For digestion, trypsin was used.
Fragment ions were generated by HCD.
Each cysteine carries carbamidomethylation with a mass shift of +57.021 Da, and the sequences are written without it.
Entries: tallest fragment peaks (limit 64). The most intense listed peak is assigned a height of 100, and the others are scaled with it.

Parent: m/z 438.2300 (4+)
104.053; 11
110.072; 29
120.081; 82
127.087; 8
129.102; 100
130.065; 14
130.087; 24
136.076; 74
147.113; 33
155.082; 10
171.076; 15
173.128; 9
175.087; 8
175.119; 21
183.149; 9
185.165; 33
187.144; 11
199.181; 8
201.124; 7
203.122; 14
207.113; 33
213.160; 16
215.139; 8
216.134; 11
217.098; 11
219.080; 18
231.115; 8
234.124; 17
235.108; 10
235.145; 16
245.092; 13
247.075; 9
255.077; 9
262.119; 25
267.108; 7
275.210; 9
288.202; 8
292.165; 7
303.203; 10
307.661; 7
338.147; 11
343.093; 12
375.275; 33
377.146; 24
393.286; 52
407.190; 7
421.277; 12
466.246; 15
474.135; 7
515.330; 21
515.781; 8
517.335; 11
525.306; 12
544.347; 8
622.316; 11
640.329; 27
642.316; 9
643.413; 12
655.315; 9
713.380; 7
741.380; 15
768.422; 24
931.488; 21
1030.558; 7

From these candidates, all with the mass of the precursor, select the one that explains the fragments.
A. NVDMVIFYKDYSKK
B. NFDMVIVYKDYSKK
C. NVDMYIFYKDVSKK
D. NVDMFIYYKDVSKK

B
A count of matched b and y ions gives 7 for A, 11 for B, 2 for C and 4 for D.

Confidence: probable
Interpreted peaks:
* 147.113 = y1
* 275.210 = y2
* 525.306 = y4
* 640.329 = y5
* 768.422 = y6
* 931.488 = y7
* 466.246 = y7 2+
* 1030.558 = y8
* 515.781 = y8 2+
* 262.119 = b2
* 377.146 = b3
* 129.102 = y1-H2O
* 130.087 = y1-NH3
* 622.316 = y5-H2O
* 245.092 = b2-NH3
* 234.124 = a2
* 407.190 = internal YKD
* 104.053 = M immonium
* 120.081 = F immonium
* 136.076 = Y immonium